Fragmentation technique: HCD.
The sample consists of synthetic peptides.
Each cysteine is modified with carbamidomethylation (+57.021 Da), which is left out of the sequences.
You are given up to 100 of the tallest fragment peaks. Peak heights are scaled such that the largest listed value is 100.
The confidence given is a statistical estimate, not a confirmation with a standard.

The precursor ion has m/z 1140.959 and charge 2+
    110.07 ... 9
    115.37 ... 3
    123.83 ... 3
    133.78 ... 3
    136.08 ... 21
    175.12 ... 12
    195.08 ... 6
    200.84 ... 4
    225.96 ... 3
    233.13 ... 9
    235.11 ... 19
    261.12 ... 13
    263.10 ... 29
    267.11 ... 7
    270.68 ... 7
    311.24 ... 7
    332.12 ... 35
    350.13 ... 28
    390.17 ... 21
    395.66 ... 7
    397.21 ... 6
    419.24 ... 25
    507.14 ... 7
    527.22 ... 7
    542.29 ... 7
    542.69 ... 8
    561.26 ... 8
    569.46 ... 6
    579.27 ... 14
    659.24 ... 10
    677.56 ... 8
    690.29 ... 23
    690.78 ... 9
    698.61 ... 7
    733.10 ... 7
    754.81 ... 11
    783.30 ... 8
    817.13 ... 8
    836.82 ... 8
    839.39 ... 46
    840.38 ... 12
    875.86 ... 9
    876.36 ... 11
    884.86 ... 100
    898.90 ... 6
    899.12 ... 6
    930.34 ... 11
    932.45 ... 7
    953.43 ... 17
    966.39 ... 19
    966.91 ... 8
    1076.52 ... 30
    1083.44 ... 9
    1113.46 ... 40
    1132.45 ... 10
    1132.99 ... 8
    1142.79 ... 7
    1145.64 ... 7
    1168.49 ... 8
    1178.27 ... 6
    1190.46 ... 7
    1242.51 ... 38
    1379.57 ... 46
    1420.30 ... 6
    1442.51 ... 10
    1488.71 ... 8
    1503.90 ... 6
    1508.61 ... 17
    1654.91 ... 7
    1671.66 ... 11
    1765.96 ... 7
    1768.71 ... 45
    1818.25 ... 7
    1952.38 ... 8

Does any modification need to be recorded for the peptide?
No modification to report.

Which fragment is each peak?
175.12 [y1], 419.24 [y3], 579.27 [y4], 839.39 [y6], 953.43 [y7], 1113.46 [y8], 1242.51 [y9], 1379.57 [y10], 690.29 [y10^2], 1508.61 [y11], 754.81 [y11^2], 1671.66 [y12], 1768.71 [y13], 884.86 [y13^2], 966.39 [y14^2], 1083.44 [y16^2], 263.10 [b2], 350.13 [b3], 1442.51 [b11], 561.26 [y4-18], 875.86 [y13-18^2], 876.36 [y13-17^2], 332.12 [b3-18], 235.11 [a2], 1132.45 [parent-17^2], 233.13 [int. YP-28], 261.12 [int. YP], 267.11 [int. EH], 390.17 [int. PYE], 527.22 [int. PYEH], 110.07 [Imm-H], 136.08 [Imm-Y]

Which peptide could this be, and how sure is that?
DFSYPYEHECNPYCPFR
Confidence in the match: 99%

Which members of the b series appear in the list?
b2, b3 and b11.

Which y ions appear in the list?
y1, y3, y4, y6, y7, y8, y9, y10, y11, y12, y13, y14 and y16.

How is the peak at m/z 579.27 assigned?
The identity of the m/z 579.27 peak is y4: the last 4 residues (CPFR), charge 1+.

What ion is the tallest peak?
The signal at m/z 884.86 is annotated y13^2: the last 13 residues (PYEHECNPYCPFR), charge 2+.